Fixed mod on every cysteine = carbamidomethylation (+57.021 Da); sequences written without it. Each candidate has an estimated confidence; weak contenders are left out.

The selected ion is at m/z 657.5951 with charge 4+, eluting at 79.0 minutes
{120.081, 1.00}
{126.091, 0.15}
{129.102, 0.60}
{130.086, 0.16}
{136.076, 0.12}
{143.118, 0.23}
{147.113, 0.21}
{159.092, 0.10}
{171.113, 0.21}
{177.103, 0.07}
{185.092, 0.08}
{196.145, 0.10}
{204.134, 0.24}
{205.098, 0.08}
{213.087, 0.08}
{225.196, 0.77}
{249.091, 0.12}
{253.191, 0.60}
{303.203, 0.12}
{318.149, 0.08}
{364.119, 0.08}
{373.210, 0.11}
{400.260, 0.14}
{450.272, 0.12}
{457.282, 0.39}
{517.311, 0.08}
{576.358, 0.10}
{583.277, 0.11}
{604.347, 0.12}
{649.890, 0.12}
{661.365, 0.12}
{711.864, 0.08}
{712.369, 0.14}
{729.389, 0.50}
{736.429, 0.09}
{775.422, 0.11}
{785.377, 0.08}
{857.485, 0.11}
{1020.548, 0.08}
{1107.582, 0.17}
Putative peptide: [Delta:H(2)C(2)]-LLFGFGNIGIM[Oxidation]TDVSYKPDQNKK (0.90)
Error: +1.8 ppm; Backbone bonds with an ion: 14 of 22; Taxon: Treponema denticola; Observed mass: 2626.351 Da; Order not shown by the fragments: L1-L2, I8-I10, T12-V14, P18-D19, Q20-K22
Peak assignments: y1 (147.11) | y4 (517.31) | y6 (729.39) | y7 (857.49) | y8 (1020.55) | y9 (1107.58) | y12^2 (711.86) | y13^2 (785.38) | b2 (253.19) | b3 (400.26) | b4 (457.28) | b5 (604.35) | b6 (661.37) | b7 (775.42) | y1-H2O (129.10) | y1-NH3 (130.09) | y6-NH3 (712.37) | a2 (225.20) | a5 (576.36) | int. IG-CO (143.12) | int. IG (171.11) | int. FG-CO (177.10) | int. PD-CO (185.09) | int. FG (205.10) | int. PD (213.09) | int. M[Oxidation]T (249.09) | int. GIM[Oxidation] (318.15) | int. M[Oxidation]TD (364.12) | imm(F) (120.08) | imm(Y) (136.08)

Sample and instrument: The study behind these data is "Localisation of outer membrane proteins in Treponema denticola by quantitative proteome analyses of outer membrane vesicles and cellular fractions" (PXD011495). The sample derives from Treponema denticola ATCC 35405. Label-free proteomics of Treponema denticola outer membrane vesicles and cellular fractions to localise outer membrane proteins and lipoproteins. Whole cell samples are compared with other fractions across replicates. Recorded for this sample: strain: ATCC 35405. The peptides result from digestion with trypsin. Data were collected with HCD fragmentation on Q Exactive.